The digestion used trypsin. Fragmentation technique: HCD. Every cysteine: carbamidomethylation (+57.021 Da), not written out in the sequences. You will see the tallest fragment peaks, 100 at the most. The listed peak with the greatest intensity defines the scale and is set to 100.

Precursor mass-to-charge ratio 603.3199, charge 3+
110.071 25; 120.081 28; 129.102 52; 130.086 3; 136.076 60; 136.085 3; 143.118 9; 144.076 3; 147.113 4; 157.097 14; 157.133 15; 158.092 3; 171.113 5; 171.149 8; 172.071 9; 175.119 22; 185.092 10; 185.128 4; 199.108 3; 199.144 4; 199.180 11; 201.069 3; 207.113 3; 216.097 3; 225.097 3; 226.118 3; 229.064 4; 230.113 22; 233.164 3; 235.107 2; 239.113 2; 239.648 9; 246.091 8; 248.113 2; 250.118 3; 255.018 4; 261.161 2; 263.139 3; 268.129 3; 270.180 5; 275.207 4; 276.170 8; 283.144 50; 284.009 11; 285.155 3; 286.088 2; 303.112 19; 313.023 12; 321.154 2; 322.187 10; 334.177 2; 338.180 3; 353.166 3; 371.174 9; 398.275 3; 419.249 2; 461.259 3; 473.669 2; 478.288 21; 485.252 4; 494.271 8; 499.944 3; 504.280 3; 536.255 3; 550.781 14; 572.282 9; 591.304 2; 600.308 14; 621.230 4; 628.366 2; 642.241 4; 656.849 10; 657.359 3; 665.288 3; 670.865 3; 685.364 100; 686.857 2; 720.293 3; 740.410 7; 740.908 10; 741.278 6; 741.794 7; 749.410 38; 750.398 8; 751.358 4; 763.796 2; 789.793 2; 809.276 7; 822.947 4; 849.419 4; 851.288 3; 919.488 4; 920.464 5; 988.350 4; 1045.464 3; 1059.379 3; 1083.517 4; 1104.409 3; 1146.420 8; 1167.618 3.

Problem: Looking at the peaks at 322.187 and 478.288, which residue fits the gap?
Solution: The difference is 156.101, which corresponds to arginine (R), residue mass 156.101.

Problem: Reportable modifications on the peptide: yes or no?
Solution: No, nothing to report.

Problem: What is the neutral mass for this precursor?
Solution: Neutral mass = 3 × (m/z − 1.00728) = 1806.938 Da.

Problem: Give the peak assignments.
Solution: 120.081: imm. F | 136.076: imm. Y | 143.118: GI-CO internal | 158.092: y1-NH3 | 171.113: GI internal | 175.119: y1 | 207.113: YA-CO internal | 235.107: YA internal | 239.648: y3²⁺ | 263.139: VY internal | 270.180: GIV internal | 276.170: FK internal | 283.144: a2 | 322.187: y2 | 334.177: VYA internal | 398.275: KGIV internal | 461.259: y3-NH3 | 478.288: y3 | 499.944: y13³⁺ | 550.781: y9²⁺ | 591.304: y10-H2O²⁺ | 600.308: y10²⁺ | 656.849: y11²⁺ | 685.364: y12²⁺ | 740.410: y13-H2O²⁺ | 740.908: y13-H2O²⁺ iso1 | 749.410: y13²⁺ | 822.947: y14²⁺ | 849.419: y7-NH3 | 920.464: y8-NH3 | 1083.517: y9-NH3

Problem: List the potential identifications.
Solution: YFKGIVYAVSSDRFR 99%